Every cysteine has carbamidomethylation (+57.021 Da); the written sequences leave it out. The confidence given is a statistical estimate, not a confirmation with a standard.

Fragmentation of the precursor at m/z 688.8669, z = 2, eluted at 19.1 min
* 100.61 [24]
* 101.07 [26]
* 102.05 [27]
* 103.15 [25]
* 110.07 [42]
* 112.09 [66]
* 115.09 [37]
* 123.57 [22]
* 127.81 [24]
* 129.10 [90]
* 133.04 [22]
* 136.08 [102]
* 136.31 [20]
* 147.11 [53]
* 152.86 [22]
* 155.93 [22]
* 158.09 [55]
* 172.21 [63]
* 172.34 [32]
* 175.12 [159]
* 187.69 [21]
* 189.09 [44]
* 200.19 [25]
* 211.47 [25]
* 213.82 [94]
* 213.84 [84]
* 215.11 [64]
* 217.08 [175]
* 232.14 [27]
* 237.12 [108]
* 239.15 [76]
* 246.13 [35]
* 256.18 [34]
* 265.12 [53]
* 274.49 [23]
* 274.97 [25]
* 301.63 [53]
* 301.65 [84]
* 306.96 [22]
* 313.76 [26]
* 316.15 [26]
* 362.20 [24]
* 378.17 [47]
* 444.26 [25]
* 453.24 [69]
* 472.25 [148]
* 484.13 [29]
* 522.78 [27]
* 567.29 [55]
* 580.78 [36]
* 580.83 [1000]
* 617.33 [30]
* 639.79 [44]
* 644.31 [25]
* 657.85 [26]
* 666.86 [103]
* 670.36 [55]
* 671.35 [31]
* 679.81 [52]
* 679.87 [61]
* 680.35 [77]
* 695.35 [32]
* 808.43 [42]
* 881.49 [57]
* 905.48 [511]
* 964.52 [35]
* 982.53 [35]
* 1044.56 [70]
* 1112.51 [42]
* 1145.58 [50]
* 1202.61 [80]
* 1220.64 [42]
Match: SEVRPLQATYGR, probability 99%
Modifications: none | Chemical formula: C59H97N19O19 | Calculated monoisotopic mass: 1375.7208 Da | Precursor mass error: -1.1 ppm | Share of listed intensity explained: 68% | Bond coverage: 10 of 11
Peaks accounted for:
- 101.07: Imm-Q
- 102.05: Imm-E
- 112.09: Imm-R-NH3
- 136.08: Imm-Y
- 158.09: y1-NH3
- 175.12: y1
- 189.09: a2
- 215.11: y2-NH3
- 217.08: b2
- 232.14: y2
- 237.12: int(TY-CO)
- 256.18: int(VR)
- 265.12: int(TY)
- 316.15: b3
- 378.17: y3-NH3
- 444.26: a4
- 453.24: y8²⁺
- 472.25: b4
- 522.78: y9-NH3²⁺
- 567.29: y5
- 580.83: y10²⁺
- 679.87: prec-H2O²⁺
- 680.35: prec-NH3²⁺
- 695.35: y6
- 808.43: y7
- 881.49: b8
- 905.48: y8
- 964.52: b9-H2O
- 982.53: b9
- 1044.56: y9-NH3
- 1145.58: b10
- 1202.61: b11

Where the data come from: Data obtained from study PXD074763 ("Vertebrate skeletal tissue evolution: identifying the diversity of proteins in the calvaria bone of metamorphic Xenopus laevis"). The sample was taken from Xenopus laevis. The sample: material: calvaria bone (frontoparietal); time: stage NF60 (metamorphic tadpole). Protein cleavage by trypsin. Spectra were recorded on Q Exactive HF-X using HCD fragmentation.